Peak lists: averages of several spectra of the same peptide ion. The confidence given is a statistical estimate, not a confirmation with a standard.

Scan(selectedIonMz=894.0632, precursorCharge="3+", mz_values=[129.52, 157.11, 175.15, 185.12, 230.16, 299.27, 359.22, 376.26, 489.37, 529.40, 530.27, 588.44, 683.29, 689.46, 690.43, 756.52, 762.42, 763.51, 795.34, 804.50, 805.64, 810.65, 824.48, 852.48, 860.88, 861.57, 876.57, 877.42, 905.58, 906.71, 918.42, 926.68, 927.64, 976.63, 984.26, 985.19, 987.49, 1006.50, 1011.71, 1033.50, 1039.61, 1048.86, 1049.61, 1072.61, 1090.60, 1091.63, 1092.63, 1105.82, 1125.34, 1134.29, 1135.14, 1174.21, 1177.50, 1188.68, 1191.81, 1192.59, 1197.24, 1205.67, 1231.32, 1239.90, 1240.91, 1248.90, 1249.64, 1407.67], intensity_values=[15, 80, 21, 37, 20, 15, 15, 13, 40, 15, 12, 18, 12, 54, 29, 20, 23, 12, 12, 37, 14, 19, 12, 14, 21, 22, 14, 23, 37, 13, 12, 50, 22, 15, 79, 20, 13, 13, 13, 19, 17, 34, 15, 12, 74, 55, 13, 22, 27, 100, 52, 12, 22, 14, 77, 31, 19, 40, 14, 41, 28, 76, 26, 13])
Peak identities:
y1+: 175.15
y3+: 376.26
y4+: 489.37
y5+: 588.44
y6+: 689.46
y7+: 804.50
y8+: 905.58
y9+: 976.63
y11+: 1090.60
y12+: 1205.67
y15++: 810.65
y16++: 860.88
y17++: 926.68
y18++: 984.26
y19++: 1048.86
y20++: 1105.82
y21++: 1134.29
y21+++: 756.52
y22++: 1191.81
y23++: 1248.90
b2+: 185.12
b3+: 299.27
b15++: 824.48
y3-NH3+: 359.22
y11-H2O+: 1072.61
y19-H2O++: 1039.61
b19-H2O++: 987.49
a2+ or y1-H2O+: 157.11
y10+ or a10+: 1033.50
y6+ isotope: 690.43
y7+ isotope: 805.64
y8+ isotope: 906.71
y11+ isotope: 1091.63
Sequence: ALNDGNEDMTREEN[Deamidated]GGATDTVISNR, probability 99%
PTMs: deamidation on N14; Elemental formula: C104H170N34O47S; Monoisotopic mass: 2679.1678 Da; Intensity explained: 66%; Backbone bonds with an ion: 20 of 24; Order taken from the database: A1-L2, R11-E13, S23-N24

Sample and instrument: The origin of the sample is Zea mays. The fragments were produced by HCD. Fragments were measured at unit resolution, so match them within 0.5 m/z.